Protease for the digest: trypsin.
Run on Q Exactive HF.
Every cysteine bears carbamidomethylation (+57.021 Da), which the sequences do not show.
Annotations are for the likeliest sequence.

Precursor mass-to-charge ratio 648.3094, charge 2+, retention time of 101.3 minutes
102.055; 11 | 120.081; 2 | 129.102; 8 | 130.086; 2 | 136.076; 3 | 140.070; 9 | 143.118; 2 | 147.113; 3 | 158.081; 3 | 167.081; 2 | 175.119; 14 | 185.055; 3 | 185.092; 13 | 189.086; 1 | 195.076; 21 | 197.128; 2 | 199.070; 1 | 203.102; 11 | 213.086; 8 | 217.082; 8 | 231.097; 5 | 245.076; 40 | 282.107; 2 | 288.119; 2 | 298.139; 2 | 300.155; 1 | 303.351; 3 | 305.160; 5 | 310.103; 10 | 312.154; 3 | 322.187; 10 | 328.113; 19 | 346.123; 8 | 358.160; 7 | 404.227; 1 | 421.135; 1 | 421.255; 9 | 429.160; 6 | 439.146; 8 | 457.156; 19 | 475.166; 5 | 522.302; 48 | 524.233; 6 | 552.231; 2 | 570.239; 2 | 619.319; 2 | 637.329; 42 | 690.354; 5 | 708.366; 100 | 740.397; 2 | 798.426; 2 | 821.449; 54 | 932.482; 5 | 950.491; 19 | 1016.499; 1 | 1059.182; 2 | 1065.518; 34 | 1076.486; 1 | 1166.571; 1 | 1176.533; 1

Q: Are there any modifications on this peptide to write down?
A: No, none to report.

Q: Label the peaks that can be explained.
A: 175.12 -> y1, 322.19 -> y2, 421.26 -> y3, 522.30 -> y4, 637.33 -> y5, 708.37 -> y6, 821.45 -> y7, 950.49 -> y8, 1065.52 -> y9, 1166.57 -> y10, 231.10 -> b2, 346.12 -> b3, 475.17 -> b4, 305.16 -> y2-NH3, 404.23 -> y3-NH3, 619.32 -> y5-H2O, 690.35 -> y6-H2O, 932.48 -> y8-H2O, 213.09 -> b2-H2O, 328.11 -> b3-H2O, 457.16 -> b4-H2O, 570.24 -> b5-H2O, 102.06 -> a1, 203.10 -> a2, 189.09 -> internal-TD-CO, 199.07 -> internal-TD-H2O, 217.08 -> internal-TD, 245.08 -> internal-DE, 288.12 -> internal-ADT, 300.16 -> internal-LAD, 358.16 -> internal-DEL, 120.08 -> Imm-F

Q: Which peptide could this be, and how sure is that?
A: ETDELADTVFR 99%